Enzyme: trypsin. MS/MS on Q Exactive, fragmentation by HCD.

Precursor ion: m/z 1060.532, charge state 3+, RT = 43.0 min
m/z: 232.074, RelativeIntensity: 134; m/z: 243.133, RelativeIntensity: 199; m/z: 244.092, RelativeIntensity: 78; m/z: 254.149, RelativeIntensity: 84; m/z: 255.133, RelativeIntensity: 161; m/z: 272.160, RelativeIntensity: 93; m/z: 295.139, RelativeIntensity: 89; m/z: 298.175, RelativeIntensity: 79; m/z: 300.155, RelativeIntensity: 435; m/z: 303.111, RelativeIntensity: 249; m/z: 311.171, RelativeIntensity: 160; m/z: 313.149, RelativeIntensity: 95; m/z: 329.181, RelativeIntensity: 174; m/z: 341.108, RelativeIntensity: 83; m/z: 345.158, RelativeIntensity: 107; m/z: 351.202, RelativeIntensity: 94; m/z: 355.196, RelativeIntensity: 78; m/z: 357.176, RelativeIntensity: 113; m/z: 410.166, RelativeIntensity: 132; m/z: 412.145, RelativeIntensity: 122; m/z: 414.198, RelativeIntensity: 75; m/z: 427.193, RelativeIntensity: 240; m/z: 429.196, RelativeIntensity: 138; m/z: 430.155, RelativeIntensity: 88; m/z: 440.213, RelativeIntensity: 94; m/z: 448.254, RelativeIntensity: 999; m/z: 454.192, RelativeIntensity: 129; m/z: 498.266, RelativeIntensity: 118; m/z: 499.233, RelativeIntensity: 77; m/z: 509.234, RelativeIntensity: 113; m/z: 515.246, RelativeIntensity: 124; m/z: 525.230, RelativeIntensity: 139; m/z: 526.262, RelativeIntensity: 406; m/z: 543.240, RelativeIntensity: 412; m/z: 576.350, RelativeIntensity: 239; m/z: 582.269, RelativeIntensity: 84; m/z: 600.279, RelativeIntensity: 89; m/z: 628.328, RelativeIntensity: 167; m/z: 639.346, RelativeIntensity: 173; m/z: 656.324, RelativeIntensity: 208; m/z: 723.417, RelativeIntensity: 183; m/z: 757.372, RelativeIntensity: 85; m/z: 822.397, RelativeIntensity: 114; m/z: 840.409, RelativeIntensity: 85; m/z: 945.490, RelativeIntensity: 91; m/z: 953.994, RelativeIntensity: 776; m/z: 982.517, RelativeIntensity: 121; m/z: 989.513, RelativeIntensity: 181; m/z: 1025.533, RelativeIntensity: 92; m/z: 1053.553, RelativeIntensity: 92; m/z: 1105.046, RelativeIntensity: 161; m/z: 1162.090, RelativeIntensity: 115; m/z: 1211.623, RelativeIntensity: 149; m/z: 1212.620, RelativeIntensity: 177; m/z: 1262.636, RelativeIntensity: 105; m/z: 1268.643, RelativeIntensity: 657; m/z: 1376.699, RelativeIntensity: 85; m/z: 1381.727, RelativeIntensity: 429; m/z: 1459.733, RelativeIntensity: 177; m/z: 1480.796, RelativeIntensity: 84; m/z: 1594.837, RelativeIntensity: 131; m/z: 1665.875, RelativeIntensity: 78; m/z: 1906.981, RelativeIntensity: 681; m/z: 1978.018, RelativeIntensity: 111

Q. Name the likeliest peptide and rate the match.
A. {"DALEGGITTIC[+57.0215]AAPGSANVIGGTAC[+57.0215]VFKPFGK": "very strong"}

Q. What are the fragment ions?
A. internal-C[+57.0215]A 232.074; internal-LE 243.133; internal-EGG 244.092; a3 272.160; b3 300.155; internal-C[+57.0215]AA 303.111; internal-APGS 313.149; internal-GGIT 329.181; internal-IC[+57.0215]A 345.158; y3 351.202; internal-LEGG 357.176; internal-PGSAN 427.193; b4 429.196; y4 448.254; a6 515.246; b6-H2O 525.230; internal-PGSANV 526.262; b6 543.240; y5 576.350; a7 628.328; b7 656.324; y6 723.417; b8 757.372; b9-H2O 840.409; y19-NH3(2+) 945.490; y19(2+) 953.994; y8 982.517; y20(2+) 989.513; y9 1053.553; y22(2+) 1105.046; y11 1211.623; y11 13C 1212.620; y25(2+) 1262.636; y12 1268.643; y13 1381.727; y14 1480.796; y15 1594.837; y16 1665.875; y19 1906.981; y20 1978.018

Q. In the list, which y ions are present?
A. y3, y4, y5, y6, y8, y9, y11, y12, y13, y14, y15, y16, y19, y20, y22 and y25.

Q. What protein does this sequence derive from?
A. Dihydroorotase (COPRO5265_0356, B5Y7H5, Coprothermobacter proteolyticus), residues 104 to 135.

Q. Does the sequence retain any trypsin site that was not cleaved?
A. Zero.

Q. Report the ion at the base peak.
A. Ion: y4. m/z: 448.254. Corresponds to the last 4 residues (PFGK), charge 1+.